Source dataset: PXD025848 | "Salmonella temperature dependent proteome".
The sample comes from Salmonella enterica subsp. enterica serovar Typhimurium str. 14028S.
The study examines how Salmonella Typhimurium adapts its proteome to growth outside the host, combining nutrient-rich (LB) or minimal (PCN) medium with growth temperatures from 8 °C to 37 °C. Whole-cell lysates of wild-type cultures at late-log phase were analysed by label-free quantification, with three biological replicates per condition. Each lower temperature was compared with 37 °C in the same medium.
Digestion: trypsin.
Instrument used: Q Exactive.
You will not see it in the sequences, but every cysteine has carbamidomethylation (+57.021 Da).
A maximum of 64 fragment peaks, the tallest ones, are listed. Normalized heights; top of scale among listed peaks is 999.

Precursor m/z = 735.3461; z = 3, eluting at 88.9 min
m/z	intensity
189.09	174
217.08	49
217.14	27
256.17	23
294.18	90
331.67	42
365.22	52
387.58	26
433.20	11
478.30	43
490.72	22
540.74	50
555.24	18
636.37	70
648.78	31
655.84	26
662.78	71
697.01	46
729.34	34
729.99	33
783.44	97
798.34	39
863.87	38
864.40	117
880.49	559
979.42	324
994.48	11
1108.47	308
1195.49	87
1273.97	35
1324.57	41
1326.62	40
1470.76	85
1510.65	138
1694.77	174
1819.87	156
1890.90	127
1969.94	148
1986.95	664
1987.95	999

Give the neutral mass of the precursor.
2203.016 Da, found by subtracting 1.00728 from the m/z and multiplying the difference by 3.

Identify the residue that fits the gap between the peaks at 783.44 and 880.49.
Spacing 97.05 -> proline (P), residue mass 97.05.

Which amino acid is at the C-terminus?
K, lysine.

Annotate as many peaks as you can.
ion	m/z
a2+	189.09
b2+	217.08
int ALA	256.17
y2+	294.18
y3+	365.22
y4+	478.30
b10++	540.74
y6+	636.37
b12++	662.78
precursor-H2O+++	729.34
y7+	783.44
b16++	863.87
y8+	880.49
y18++	994.48
b11+	1195.49
y12+	1326.62
y16+	1819.87
y17+	1890.90
y18-H2O+	1969.94
y18+	1987.95

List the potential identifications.
DTPAERHASDDEPFSALAFK, 99%